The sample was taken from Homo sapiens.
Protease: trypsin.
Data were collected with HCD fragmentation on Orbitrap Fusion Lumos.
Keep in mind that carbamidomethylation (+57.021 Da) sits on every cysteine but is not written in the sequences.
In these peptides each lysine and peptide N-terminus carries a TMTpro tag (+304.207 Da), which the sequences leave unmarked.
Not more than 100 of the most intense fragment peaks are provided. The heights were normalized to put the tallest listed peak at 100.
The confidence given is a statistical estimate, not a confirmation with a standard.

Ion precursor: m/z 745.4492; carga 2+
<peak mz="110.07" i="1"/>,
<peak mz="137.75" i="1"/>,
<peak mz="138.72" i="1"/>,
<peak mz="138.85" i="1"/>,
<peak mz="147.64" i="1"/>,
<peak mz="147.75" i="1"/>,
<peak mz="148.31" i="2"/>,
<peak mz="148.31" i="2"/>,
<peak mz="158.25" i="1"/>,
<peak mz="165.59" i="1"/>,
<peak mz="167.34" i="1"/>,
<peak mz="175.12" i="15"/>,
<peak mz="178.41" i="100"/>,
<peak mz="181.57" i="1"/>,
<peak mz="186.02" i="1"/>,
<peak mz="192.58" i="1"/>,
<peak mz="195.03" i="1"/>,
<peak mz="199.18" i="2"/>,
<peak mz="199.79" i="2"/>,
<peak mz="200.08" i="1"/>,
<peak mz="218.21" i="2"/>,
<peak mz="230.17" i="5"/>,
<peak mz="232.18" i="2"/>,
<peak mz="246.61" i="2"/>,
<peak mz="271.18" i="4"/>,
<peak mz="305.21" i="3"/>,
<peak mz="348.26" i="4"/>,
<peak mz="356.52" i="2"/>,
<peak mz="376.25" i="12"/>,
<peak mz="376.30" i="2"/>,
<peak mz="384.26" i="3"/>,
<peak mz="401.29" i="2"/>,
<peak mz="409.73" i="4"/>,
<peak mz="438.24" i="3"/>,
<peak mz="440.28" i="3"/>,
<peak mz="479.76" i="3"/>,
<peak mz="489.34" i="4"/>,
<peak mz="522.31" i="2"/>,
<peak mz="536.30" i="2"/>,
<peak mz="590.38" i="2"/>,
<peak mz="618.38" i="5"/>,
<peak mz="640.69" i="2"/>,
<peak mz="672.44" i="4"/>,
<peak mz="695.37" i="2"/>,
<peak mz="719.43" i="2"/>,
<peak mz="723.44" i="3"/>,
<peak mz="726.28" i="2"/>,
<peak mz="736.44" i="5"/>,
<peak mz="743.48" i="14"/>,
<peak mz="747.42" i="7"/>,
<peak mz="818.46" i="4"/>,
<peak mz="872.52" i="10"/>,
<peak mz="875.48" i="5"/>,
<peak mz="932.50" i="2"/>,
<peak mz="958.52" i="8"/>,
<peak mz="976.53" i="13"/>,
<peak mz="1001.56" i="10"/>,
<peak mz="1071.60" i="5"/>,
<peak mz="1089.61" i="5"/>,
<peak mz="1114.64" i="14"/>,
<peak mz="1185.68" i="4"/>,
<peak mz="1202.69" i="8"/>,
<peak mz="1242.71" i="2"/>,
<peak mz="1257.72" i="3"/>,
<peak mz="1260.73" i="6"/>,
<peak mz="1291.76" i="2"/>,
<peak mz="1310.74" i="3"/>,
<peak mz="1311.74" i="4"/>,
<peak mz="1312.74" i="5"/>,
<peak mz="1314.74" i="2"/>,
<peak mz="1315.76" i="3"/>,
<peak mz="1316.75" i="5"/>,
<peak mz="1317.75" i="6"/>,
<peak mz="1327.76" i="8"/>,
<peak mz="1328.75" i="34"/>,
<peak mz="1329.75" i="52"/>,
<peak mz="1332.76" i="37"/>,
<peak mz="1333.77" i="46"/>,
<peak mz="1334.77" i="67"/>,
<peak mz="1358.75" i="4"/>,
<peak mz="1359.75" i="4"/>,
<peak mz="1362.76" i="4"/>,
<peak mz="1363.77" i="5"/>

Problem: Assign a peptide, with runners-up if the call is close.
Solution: ALEEAGTILLR - 99%

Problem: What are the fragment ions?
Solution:
| m/z | ion |
|---|---|
| 175.12 | y1 |
| 271.18 | y2-NH3 |
| 305.21 | whole tag |
| 348.26 | a1 |
| 376.25 | b1 |
| 384.26 | y3-NH3 |
| 401.29 | y3 |
| 489.34 | b2 |
| 590.38 | a3 |
| 618.38 | b3 |
| 672.44 | y6 |
| 719.43 | a4 |
| 736.44 | parent-H2O²⁺ |
| 743.48 | y7 |
| 747.42 | b4 |
| 818.46 | b5 |
| 872.52 | y8 |
| 875.48 | b6 |
| 958.52 | b7-H2O |
| 976.53 | b7 |
| 1001.56 | y9 |
| 1071.60 | b8-H2O |
| 1089.61 | b8 |
| 1114.64 | y10 |
| 1202.69 | b9 |

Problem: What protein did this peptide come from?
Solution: tRNA endonuclease ANKZF1 (ANKZF1, Q9H8Y5), residues 287 to 297.

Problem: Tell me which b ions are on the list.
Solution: b1, b2, b3, b4, b5, b6, b7, b8 and b9.

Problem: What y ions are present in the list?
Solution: y1, y3, y6, y7, y8, y9 and y10.